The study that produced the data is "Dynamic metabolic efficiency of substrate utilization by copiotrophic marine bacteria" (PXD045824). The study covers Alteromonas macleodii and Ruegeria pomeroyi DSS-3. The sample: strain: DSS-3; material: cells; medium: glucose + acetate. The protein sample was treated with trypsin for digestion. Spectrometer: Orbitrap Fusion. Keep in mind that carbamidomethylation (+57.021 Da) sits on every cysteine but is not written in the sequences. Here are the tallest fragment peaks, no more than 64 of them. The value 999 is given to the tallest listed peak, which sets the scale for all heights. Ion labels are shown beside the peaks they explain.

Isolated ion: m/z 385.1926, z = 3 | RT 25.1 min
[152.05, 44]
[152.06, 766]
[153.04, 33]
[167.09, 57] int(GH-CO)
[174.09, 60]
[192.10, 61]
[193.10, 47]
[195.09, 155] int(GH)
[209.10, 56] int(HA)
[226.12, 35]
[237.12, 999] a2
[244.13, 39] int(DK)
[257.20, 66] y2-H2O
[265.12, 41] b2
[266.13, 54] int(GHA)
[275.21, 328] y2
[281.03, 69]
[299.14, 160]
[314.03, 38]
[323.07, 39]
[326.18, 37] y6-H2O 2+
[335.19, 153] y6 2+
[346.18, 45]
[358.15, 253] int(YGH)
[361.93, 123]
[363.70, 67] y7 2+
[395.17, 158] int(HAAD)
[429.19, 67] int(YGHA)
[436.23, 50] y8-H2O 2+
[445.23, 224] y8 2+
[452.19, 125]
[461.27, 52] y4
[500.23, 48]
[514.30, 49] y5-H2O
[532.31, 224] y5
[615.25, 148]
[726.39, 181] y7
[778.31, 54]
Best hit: TYYGHAADKK
Probability: 0.99
Chemical formula: C52H76N14O16; Calculated monoisotopic mass: 1152.5564 Da; Bonds covered: 6 of 9; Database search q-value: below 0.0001; Protein's organism: Ruegeria pomeroyi; Measured neutral mass: 1152.556 Da